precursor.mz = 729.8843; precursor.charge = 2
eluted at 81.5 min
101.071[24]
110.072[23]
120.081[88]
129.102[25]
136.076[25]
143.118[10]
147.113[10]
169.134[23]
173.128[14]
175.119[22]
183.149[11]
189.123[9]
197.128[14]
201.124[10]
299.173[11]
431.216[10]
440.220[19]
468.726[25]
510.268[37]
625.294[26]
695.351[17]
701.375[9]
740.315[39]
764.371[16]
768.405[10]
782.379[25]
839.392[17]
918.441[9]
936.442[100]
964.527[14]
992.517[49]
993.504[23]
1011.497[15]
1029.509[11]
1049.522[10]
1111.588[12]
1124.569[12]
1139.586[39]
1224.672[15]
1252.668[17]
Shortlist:
1. SPVFSHLSSSLQGL: tentative, 60%
Precursor neutral mass: 1457.754 Da
Fragment ions:
101.071[24] [imm(Q)]
110.072[23] [imm(H)]
120.081[88] [imm(F)]
129.102[25] [unknown]
136.076[25] [unknown]
143.118[10] [unknown]
147.113[10] [unknown]
169.134[23] [unknown]
173.128[14] [unknown]
175.119[22] [unknown]
183.149[11] [unknown]
189.123[9] [y2]
197.128[14] [unknown]
201.124[10] [unknown]
299.173[11] [y3-H2O]
431.216[10] [unknown]
440.220[19] [unknown]
468.726[25] [unknown]
510.268[37] [unknown]
625.294[26] [unknown]
695.351[17] [unknown]
701.375[9] [unknown]
740.315[39] [unknown]
764.371[16] [unknown]
768.405[10] [b7]
782.379[25] [unknown]
839.392[17] [unknown]
918.441[9] [unknown]
936.442[100] [unknown]
964.527[14] [unknown]
992.517[49] [unknown]
993.504[23] [unknown]
1011.497[15] [b10-H2O]
1029.509[11] [b10]
1049.522[10] [unknown]
1111.588[12] [unknown]
1124.569[12] [b11-H2O]
1139.586[39] [unknown]
1224.672[15] [unknown]
1252.668[17] [unknown]

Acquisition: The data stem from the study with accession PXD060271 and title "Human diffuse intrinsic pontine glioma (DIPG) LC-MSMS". The biological source of the sample is Homo sapiens. Digested with trypsin. Tandem mass spectra were obtained on Q Exactive HF by means of HCD fragmentation.